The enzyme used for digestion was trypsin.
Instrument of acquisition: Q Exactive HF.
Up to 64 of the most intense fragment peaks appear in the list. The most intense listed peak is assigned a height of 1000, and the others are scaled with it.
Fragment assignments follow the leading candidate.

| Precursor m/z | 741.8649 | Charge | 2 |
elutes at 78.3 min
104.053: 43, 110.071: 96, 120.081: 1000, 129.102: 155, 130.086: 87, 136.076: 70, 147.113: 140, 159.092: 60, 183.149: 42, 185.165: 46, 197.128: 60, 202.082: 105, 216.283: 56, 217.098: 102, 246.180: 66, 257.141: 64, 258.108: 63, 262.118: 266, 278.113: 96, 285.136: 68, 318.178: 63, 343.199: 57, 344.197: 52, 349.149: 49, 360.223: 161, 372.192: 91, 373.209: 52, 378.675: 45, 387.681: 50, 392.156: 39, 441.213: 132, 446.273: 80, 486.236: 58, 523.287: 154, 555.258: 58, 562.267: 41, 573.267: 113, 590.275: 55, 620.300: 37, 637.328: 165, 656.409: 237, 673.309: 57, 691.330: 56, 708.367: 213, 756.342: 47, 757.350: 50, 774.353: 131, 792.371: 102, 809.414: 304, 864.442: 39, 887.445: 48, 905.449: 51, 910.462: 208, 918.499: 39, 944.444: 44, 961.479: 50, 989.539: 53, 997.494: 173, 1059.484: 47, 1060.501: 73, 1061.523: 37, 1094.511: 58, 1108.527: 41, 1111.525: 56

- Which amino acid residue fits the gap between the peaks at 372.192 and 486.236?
  The residue matching the gap of 114.044 is asparagine (N), residue mass 114.043.

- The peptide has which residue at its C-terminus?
  Lysine, symbol K.

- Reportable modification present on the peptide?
  Yes. Present: cyclisation to pyroglutamate on the N-terminus.

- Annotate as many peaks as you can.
  * 147.113 = y1 +K
* 246.180 = y2 +V
* 360.223 = y3 +N
* 523.287 = y4 +Y
* 637.328 = y5 +N
* 708.367 = y6 +A
* 809.414 = y7 +T
* 910.462 = y8 +T
* 997.494 = y9 +S
* 372.192 = b3 +(pyro)-QLF
* 486.236 = b4 +N
* 573.267 = b5 +S
* 129.102 = y1-H2O
* 130.086 = y1-NH3
* 343.199 = y3-NH3
* 620.300 = y5-NH3
* 1094.511 = y10-NH3
* 555.258 = b5-H2O
* 757.350 = b7-H2O
* 197.128 = a2
* 344.197 = a3
* 202.082 = internal NS
* 262.118 = internal FN
* 278.113 = internal NY
* 349.149 = internal FNS
* 392.156 = internal NYN
* 120.081 = immonium F
* 136.076 = immonium Y

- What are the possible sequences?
  (pyro)-QLFNSTTANYNVK (firm)

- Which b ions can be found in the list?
  b3, b4 and b5.

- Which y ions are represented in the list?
  y1, y2, y3, y4, y5, y6, y7, y8 and y9.